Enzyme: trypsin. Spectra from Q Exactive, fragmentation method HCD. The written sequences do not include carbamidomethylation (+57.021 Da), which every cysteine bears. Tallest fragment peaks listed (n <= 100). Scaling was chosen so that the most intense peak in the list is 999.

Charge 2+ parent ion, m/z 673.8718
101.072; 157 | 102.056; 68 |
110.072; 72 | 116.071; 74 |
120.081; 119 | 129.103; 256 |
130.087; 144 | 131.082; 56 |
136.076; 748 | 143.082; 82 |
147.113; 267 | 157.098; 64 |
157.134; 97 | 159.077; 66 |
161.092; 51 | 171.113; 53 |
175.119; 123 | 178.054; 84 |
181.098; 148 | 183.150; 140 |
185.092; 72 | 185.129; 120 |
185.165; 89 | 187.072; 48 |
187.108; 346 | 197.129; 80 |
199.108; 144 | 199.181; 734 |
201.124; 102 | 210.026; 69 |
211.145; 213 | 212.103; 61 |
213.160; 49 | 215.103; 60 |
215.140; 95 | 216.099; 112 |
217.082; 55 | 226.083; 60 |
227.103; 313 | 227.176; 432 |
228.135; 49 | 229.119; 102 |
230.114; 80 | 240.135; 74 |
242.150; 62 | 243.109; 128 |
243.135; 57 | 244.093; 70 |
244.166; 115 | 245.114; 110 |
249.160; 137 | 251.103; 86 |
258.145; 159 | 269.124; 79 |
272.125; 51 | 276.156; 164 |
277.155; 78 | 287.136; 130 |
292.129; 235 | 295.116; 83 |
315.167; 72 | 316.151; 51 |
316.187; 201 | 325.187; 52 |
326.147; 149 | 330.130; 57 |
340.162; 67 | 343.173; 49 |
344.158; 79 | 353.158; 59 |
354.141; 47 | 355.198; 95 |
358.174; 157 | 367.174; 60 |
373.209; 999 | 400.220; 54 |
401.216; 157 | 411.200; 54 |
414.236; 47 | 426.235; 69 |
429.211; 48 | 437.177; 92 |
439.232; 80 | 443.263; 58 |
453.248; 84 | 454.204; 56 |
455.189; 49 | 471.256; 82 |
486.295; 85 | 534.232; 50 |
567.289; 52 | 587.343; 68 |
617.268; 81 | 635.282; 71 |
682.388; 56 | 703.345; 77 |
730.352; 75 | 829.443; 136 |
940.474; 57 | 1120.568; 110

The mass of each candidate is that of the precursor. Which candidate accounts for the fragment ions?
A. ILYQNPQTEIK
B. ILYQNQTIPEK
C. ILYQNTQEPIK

Candidate B. Matched ions (b and y): 4 for A, 8 for B and 5 for C.

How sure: 0.99
Peak labels:
147.113 → y1
276.156 → y2
373.209 → y3
486.295 → y4
587.343 → y5
829.443 → y7
1120.568 → y9
227.176 → b2
129.103 → y1-H2O
130.087 → y1-NH3
258.145 → y2-H2O
355.198 → y3-H2O
940.474 → y8-NH3
199.181 → a2
326.147 → NQT-H2O internal
344.158 → NQT internal
534.232 → YQNQ internal
101.072 → Imm-Q
102.056 → Imm-E
136.076 → Imm-Y